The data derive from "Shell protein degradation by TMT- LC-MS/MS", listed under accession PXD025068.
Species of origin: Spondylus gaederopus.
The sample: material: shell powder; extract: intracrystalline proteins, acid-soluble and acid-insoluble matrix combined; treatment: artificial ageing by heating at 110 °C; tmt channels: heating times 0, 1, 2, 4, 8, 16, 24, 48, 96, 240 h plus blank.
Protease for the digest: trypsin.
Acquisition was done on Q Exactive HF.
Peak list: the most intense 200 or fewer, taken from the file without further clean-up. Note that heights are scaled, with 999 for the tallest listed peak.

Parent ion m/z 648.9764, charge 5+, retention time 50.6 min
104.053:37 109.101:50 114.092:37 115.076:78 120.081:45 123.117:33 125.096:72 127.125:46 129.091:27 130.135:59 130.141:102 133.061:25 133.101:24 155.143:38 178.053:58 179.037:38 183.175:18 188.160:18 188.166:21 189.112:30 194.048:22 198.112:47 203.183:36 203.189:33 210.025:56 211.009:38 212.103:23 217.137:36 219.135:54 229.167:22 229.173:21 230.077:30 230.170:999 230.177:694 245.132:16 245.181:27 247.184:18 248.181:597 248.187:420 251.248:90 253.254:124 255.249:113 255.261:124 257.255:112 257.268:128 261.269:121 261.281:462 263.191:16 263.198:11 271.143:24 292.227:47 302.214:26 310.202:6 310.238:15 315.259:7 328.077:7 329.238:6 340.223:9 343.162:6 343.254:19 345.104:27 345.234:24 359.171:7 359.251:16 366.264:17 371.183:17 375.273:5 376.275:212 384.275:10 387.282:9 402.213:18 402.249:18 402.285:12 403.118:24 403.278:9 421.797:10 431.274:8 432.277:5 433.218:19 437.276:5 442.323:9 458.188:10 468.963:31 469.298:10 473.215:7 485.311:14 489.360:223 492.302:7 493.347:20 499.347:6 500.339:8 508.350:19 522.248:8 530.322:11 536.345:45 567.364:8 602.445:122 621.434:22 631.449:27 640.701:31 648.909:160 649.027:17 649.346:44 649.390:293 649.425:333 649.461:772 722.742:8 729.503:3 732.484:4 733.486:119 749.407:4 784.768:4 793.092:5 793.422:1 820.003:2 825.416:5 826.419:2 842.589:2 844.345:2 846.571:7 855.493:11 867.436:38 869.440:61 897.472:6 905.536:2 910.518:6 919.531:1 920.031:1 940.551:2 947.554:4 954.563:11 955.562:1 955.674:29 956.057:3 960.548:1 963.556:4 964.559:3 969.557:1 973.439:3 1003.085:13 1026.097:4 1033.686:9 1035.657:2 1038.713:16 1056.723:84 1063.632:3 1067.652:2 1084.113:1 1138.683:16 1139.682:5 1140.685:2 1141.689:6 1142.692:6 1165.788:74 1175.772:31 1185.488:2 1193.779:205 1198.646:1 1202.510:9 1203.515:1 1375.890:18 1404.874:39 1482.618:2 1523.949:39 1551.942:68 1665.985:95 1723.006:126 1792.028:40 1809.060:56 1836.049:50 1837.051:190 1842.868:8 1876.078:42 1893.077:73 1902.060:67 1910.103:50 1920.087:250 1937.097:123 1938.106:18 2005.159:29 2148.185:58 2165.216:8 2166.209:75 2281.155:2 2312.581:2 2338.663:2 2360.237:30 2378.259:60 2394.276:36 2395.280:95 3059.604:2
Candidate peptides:
  [+229.1629]-AAK[+229.1629]IITHPNFNGNTLDNDIMLIK[+229.1629] (99%)
Modifications: a TMT 6/10/11-plex tag on the N-terminus, a TMT 6/10/11-plex tag on K3 and a TMT 6/10/11-plex tag on K23; Molecular formula: C137[13C]12H245N34[15N]3O40S; Monoisotopic mass: 3239.8309 Da; Intensity explained: 34%; Bonds covered: 18 of 22; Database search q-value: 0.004; Source protein: Trypsin (P00761); Residues: 75-97; Measured neutral mass: 3239.846 Da; Specificity: one end was not made by the enzyme; Order not fixed by the main ion series: A1-K3, P8-N9, N17-D18
Peak assignments:
mz,ion
104.053,immonium M
120.081,immonium F
127.125,tag reporter
130.135,tag reporter
130.141,tag reporter
230.170,whole tag
245.181,y2(2+)
343.162,int(LDN)
345.104,int(DND)
359.171,int(PNF)
359.251,y1-NH3
376.275,y1
421.797,b4(2+)
458.188,int(LDND)
468.963,b9(3+)
469.298,b9(3+) isotope
473.215,int(PNFN)
489.360,y2
602.445,y3
722.742,b16(3+)
729.503,b3
733.486,y4
842.589,b4
846.571,y5
910.518,b13-NH3(2+)
955.674,b5
960.548,b14-H2O(2+)
969.557,b14(2+)
1026.097,b15(2+)
1038.713,b6-H2O
1056.723,b6
1165.788,a7
1175.772,b7-H2O
1193.779,b7
1404.874,b9
1523.949,a10
1551.942,b10
1665.985,b11
1723.006,b12
1809.060,a13
1837.051,b13
1920.087,b14-H2O
2148.185,b16-H2O
2166.209,b16
2378.259,b18-NH3
2395.280,b18